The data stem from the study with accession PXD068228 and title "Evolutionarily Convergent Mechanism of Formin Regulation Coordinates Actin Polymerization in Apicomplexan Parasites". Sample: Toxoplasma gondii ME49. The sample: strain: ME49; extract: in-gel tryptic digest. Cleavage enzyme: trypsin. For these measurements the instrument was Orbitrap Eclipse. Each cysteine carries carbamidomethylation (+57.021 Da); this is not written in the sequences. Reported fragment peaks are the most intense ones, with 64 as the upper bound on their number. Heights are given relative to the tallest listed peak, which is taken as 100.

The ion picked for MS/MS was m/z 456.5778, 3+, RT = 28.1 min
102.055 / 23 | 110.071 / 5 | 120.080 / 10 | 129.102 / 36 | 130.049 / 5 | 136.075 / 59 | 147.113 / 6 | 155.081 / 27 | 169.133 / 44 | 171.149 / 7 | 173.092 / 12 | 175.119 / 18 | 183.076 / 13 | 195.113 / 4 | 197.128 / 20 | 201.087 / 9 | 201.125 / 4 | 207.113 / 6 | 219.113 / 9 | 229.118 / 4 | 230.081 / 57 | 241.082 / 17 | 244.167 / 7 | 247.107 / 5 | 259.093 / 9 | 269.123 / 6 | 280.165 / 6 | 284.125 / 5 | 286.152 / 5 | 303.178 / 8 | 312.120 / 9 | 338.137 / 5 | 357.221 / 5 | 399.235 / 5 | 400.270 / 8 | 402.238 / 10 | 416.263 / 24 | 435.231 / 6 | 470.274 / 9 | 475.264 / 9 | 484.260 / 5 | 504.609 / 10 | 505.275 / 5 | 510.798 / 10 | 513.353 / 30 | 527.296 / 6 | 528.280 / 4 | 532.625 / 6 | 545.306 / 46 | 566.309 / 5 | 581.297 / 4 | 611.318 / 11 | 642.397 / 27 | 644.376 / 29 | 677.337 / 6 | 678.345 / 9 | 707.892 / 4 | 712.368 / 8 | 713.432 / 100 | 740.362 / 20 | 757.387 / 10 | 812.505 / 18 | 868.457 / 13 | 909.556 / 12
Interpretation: EAEEPVAEIRPK (confidence 99%)
Modified residues: none
Elemental formula: C59H98N16O21
Precursor error: +1.7 ppm
Taxon: Toxoplasma gondii
Neutral mass: 1366.712 Da
Order not fixed by the main ion series: E1-A2
Peak identities: 713.432 y6, 129.102 y1-18, 513.353 y4, 642.397 y5, 102.055 a1, 812.505 y7, 183.076 b2-18, 909.556 y8, 173.092 a2, 611.318 b11(2+), 510.798 y9-18(2+), 470.274 int. AEIR, 201.087 b2, 312.120 b3-18, 400.270 y3, 244.167 y2, 147.113 y1, 399.235 int. EIR, 357.221 y6(2+)